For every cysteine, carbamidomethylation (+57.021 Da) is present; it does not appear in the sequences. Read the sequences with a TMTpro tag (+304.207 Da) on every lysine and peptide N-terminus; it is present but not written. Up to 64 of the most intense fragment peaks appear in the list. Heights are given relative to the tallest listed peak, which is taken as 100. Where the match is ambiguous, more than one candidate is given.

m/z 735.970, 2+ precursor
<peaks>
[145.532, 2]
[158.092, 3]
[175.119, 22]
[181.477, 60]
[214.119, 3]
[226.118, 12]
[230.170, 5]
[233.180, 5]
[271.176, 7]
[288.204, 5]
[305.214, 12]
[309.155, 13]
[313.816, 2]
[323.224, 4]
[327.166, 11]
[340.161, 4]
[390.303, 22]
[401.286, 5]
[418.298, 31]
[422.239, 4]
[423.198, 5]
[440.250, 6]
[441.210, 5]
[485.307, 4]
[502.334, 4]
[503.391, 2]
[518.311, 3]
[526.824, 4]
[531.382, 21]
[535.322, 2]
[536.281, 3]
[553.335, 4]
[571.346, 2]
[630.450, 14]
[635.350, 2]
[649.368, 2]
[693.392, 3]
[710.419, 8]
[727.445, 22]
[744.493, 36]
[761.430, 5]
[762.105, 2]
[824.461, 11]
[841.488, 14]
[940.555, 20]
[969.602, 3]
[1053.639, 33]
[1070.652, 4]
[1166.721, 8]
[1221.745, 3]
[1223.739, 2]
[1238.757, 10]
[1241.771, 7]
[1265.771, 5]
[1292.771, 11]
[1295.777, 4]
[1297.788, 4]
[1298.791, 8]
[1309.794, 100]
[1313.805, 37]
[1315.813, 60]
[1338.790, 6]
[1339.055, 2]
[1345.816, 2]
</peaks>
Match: IIVNPQTILR, very high, 99%
PTMs: only the fixed ones
Formula: C61[13C]7H120N16[15N]2O17
Matched intensity: 48%
Backbone bonds with an ion: 8 of 9
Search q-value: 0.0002
Protein: Large ribosomal subunit protein bL21m (Mrpl21, Q9D1N9)
Protein's organism: Mus musculus
Precursor neutral mass: 1469.925 Da
Explained peaks:
y1-NH3	158.092
y1	175.119
VN internal	214.119
PQ internal	226.118
y2-NH3	271.176
y2	288.204
tag ion	305.214
PQT-H2O internal	309.155
PQT internal	327.166
NPQ internal	340.161
a1	390.303
y3	401.286
b1	418.298
PQTI internal	440.250
NPQT internal	441.210
y4-NH3	485.307
y4	502.334
a2	503.391
b2	531.382
PQTIL internal	553.335
b3	630.450
y6-NH3	710.419
y6	727.445
b4	744.493
y7-NH3	824.461
y7	841.488
y8	940.555
b6	969.602
y9	1053.639
b7	1070.652

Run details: The study's record names Homo sapiens and Mus musculus. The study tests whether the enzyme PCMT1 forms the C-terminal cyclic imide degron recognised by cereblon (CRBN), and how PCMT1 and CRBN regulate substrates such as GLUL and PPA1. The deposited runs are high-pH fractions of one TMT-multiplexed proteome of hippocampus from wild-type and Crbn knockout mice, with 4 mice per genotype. Experimental condition: run type: fraction series; material: hippocampus; tmt channels: wild type and Crbn knockout mice (4 each); fraction: 10. For digestion, trypsin was used. Precursors were fragmented using HCD; instrument: Orbitrap Eclipse.